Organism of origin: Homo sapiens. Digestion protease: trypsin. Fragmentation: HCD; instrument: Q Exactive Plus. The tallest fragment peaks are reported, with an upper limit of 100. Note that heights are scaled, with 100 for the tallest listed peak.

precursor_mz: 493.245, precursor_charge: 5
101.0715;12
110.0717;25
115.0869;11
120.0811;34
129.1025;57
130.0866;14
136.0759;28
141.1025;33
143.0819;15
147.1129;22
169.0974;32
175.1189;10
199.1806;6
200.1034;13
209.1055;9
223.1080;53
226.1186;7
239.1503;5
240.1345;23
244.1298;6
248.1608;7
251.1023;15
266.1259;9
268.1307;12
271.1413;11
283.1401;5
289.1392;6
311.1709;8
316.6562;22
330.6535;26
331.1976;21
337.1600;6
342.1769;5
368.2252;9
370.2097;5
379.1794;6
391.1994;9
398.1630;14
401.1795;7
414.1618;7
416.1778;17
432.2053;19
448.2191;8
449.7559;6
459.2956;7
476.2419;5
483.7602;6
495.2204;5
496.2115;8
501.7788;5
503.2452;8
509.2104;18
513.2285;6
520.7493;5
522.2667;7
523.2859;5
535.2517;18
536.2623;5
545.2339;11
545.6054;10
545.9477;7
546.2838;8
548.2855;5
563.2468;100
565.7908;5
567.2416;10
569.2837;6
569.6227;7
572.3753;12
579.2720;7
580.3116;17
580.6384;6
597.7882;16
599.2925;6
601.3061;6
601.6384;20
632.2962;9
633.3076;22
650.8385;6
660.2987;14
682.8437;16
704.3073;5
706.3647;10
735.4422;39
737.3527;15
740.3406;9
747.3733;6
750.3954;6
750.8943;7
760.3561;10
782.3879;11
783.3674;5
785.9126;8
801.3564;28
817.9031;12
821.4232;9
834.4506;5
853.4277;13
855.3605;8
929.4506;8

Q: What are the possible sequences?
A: GDKDFPPAAAQVAHQKPHASM(ox)DK
Probability: 99%

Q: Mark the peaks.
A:
- 563.2468: b5
- 129.1025: y1-H2O
- 120.0811: Imm-F
- 801.3564: y7
- 330.6535: b6++
- 110.0717: Imm-H
- 240.1345: int. PAA
- 147.1129: y1
- 633.3076: y11++
- 601.6384: y17+++
- 535.2517: a5
- 416.1778: b4
- 682.8437: y12++
- 597.7882: y10++
- 737.3527: y7-CH4SO
- 130.0866: y1-NH3
- 398.1630: b4-H2O
- 660.2987: b6
- 853.4277: y16++
- 101.0715: Imm-Q
- 817.9031: y15++
- 782.3879: y14++
- 545.2339: b5-H2O
- 271.1413: int. AAQ
- 545.6054: y15+++
- 567.2416: y5
- 391.1994: int. KDF
- 821.4232: y16-CH4SO++
- 496.2115: y4
- 785.9126: y15-CH4SO++
- 929.4506: y8
- 503.2452: y5-CH4SO
- 311.1709: int. PAAA
- 569.6227: y16+++ M+1
- 401.1795: y7++
- 599.2925: b12++
- 379.1794: b7++
- 569.2837: y16+++
- 244.1298: y2-H2O
- 650.8385: y12-CH4SO++
- 337.1600: int. AHQ
- 601.3061: y11-CH4SO++
- 520.7493: y9-NH3++
- 283.1401: b3-H2O
- 342.1769: int. AAAQ
- 370.2097: int. AAQV
- 565.7908: y10-CH4SO++
- 704.3073: y6
Another precursor seems to contribute: SYYLKPSK (2+), giving b2 251.1023, y3 331.1976, y4 459.2956, y5 572.3753, y6 735.4422